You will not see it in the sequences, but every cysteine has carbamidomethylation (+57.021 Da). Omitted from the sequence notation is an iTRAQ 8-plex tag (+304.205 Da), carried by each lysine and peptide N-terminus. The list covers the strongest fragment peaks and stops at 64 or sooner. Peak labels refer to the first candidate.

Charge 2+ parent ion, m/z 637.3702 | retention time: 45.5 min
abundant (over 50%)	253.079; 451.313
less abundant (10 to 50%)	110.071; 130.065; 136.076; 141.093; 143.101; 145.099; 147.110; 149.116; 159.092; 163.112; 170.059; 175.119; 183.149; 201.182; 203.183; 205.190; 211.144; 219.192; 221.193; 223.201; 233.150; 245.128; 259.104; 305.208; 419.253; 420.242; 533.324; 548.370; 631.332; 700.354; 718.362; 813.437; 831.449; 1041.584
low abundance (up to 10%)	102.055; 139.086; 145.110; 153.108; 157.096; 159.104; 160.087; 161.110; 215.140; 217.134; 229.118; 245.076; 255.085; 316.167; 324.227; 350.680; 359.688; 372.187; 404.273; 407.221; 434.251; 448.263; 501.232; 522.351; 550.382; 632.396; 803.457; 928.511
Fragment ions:
233.150 y2
419.253 b1
631.332 b3
718.362 b4
831.449 b5
928.511 b6
1041.584 b7
102.055 y1-18
215.140 y2-18
700.354 b4-18
813.437 b5-18
803.457 a5
324.227 internal LPI
Suggested sequence: NPDSLPIIT, 0.99
Chemical formula: C50[13C]7H96N13[15N]O18; Calculated mass: 1272.7232 Da; Error: +2.1 ppm; Intensity explained: 23%; Backbone bonds with an ion: 6 of 8; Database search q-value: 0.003; Peptide ends: one end was not made by the enzyme; Order not shown by the fragments: P2-D3, I8-T9

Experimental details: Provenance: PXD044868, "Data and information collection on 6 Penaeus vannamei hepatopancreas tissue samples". Organism of origin: Penaeus vannamei. Experimental condition: material: hepatopancreas; treatment: white spot syndrome virus infection; time: 12 h post infection. Digestion of the proteins employed trypsin. Measured on Q Exactive HF.